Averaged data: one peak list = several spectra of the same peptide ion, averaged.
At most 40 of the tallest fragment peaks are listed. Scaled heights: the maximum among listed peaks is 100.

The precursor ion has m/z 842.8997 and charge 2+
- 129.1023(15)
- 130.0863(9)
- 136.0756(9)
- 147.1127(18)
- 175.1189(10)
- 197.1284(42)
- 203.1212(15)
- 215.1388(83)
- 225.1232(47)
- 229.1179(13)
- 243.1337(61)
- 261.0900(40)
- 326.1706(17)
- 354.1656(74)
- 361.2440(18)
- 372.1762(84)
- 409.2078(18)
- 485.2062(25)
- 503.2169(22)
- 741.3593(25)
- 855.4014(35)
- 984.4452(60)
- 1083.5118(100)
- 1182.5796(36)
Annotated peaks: 147.1127 [y1], 361.2440 [y3], 741.3593 [y6], 855.4014 [y7], 984.4452 [y8], 1083.5118 [y9], 1182.5796 [y10], 243.1337 [b2], 372.1762 [b3], 503.2169 [b4], 129.1023 [y1-H2O], 130.0863 [y1-NH3], 225.1232 [b2-H2O], 354.1656 [b3-H2O], 485.2062 [b4-H2O], 215.1388 [a2], 229.1179 [internal VE], 261.0900 [internal EM], 136.0756 [imm Y]
Best hit: ELEMVVENGC(cam)YTLK, probability 99%
Chemical formula: C72H117N17O25S2 | Monoisotopic mass: 1683.7848 Da | Explained intensity: 88% | Stretches of unproven order: E1-L2, G9-Y11, T12-L13

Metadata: The origin of the sample is Escherichia coli. Fragmentation type: HCD.